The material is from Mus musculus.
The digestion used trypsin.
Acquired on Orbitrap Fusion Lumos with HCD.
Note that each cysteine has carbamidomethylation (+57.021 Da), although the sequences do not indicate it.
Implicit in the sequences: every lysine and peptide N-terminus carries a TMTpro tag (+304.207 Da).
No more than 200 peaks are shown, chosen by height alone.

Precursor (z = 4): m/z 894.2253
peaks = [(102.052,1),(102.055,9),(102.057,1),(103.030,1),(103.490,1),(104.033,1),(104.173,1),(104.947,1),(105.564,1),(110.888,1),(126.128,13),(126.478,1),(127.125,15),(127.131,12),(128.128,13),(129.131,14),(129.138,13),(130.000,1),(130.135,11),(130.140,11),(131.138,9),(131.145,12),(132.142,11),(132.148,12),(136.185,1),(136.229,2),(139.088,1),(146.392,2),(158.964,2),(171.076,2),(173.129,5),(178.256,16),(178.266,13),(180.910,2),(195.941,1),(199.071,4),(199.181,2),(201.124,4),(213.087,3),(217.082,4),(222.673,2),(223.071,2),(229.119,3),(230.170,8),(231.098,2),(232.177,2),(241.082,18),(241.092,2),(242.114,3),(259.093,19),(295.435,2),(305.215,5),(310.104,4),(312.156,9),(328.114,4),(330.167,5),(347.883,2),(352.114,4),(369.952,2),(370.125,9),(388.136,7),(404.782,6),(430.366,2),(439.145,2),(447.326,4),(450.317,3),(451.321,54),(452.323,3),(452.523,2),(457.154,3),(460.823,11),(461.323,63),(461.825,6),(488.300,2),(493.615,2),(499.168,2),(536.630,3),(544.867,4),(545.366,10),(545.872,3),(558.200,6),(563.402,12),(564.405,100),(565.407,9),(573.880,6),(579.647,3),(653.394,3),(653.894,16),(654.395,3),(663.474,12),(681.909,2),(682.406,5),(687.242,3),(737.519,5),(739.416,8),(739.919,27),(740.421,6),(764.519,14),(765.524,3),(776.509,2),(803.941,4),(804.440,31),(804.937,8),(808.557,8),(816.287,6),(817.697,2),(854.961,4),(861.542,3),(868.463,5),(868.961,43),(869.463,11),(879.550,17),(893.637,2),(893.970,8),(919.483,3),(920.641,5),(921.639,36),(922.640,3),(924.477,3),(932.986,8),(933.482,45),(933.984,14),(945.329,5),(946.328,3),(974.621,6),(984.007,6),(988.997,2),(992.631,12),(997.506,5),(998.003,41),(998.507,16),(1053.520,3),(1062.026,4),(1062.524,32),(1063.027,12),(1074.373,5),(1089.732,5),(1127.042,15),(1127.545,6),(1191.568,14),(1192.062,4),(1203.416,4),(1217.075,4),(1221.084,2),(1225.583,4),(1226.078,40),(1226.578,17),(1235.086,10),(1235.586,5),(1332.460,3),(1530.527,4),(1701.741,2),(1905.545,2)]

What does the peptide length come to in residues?
Residue count: 24.

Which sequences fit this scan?
KAIPAGCGDEEEEEEESILDTVLK - 99%

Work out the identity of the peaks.
451.321 [y1]; 564.405 [y2]; 663.474 [y3]; 764.519 [y4]; 879.550 [y5]; 992.631 [y6]; 854.961 [y12^2]; 919.483 [y13^2]; 984.007 [y14^2]; 737.519 [b1]; 808.557 [b2]; 404.782 [b2^2]; 921.639 [b3]; 461.323 [b3^2]; 1089.732 [b5]; 545.366 [b5^2]; 573.880 [b6^2]; 653.894 [b7^2]; 682.406 [b8^2]; 739.919 [b9^2]; 804.440 [b10^2]; 868.961 [b11^2]; 933.482 [b12^2]; 998.003 [b13^2]; 1062.524 [b14^2]; 1127.042 [b15^2]; 1191.568 [b16^2]; 1235.086 [b17^2]; 861.542 [y5-H2O]; 974.621 [y6-H2O]; 924.477 [b12-H2O^2]; 988.997 [b13-H2O^2]; 1053.520 [b14-H2O^2]; 1226.078 [b17-H2O^2]; 173.129 [internal SI-CO]; 199.071 [internal ES-H2O]; 201.124 [internal SI]; 217.082 [internal ES]; 229.119 [internal LD]; 231.098 [internal EE-CO]; 241.082 [internal EE-H2O]; 259.093 [internal EE]; 312.156 [internal ESI-H2O]; 330.167 [internal ESI]; 370.125 [internal EEE-H2O]; 388.136 [internal EEE]; 558.200 [internal PAGCGD]; 102.055 [immonium E]; 305.215 [intact tag]; 126.128 [reporter]; 127.125 [reporter]; 127.131 [reporter]; 128.128 [reporter]; 129.131 [reporter]; 129.138 [reporter]; 130.135 [reporter]; 130.140 [reporter]; 131.138 [reporter]; 131.145 [reporter]; 132.142 [reporter]; 132.148 [reporter]; 452.323 [y1 13C]; 461.825 [b3^2 13C]; 545.872 [b5^2 13C]; 565.407 [y2 13C]; 654.395 [b7^2 13C]; 740.421 [b9^2 13C]; 765.524 [y4 13C]; 804.937 [b10^2 13C]; 869.463 [b11^2 13C]; 922.640 [b3 13C]; 933.984 [b12^2 13C]; 998.507 [b13^2 13C]; 1063.027 [b14^2 13C]; 1127.545 [b15^2 13C]; 1192.062 [b16^2 13C]; 1226.578 [b17-H2O^2 13C]; 1235.586 [b17^2 13C]

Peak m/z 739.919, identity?
m/z 739.919 = b9^2; the first 9 residues (KAIPAGCGD), charge 2+.